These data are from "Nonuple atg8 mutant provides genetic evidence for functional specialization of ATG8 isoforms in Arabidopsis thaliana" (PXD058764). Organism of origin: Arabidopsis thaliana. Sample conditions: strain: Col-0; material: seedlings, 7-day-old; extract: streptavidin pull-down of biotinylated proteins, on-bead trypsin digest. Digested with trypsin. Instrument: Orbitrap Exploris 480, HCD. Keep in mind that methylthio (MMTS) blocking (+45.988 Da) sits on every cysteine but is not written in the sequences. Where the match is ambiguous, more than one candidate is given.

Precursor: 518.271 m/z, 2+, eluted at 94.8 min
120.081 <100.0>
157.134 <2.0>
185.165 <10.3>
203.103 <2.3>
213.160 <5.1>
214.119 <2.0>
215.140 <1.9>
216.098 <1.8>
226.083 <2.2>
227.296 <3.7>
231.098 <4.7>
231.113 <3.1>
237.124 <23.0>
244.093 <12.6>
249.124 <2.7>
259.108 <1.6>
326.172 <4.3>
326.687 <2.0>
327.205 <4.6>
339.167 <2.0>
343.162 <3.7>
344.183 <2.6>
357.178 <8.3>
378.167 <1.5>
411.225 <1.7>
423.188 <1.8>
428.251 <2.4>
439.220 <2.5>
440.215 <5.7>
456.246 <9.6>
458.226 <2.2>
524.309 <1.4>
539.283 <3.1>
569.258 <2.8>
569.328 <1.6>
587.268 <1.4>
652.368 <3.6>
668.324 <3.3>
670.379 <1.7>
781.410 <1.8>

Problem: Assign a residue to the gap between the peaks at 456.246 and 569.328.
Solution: The distance between the peaks is 113.082, which fits the residue mass of leucine or isoleucine (L/I), 113.084.

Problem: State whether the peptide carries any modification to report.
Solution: Negative.

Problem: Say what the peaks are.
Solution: 120.081 is immonium F | 237.124 is y_2 | 244.093 is internal NE | 185.165 is a_2 | 456.246 is b_4 | 357.178 is internal NEL | 213.160 is b_2 | 231.098 is internal TE | 327.205 is b_3 | 326.172 is internal ELT-H2O | 343.162 is internal VNE | 652.368 is b_6-H2O | 344.183 is internal ELT | 439.220 is b_4-NH3 | 428.251 is a_4 | 203.103 is internal TE-CO | 458.226 is internal NELT | 226.083 is internal NE-H2O | 339.167 is internal NEL-H2O | 214.119 is internal VN | 215.140 is internal LT | 216.098 is internal NE-CO | 781.410 is b_7-H2O | 670.379 is b_6 | 569.328 is b_5 | 378.167 is internal TEF

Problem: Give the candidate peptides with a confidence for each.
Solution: LVNELTEFA
Posterior probability: 0.99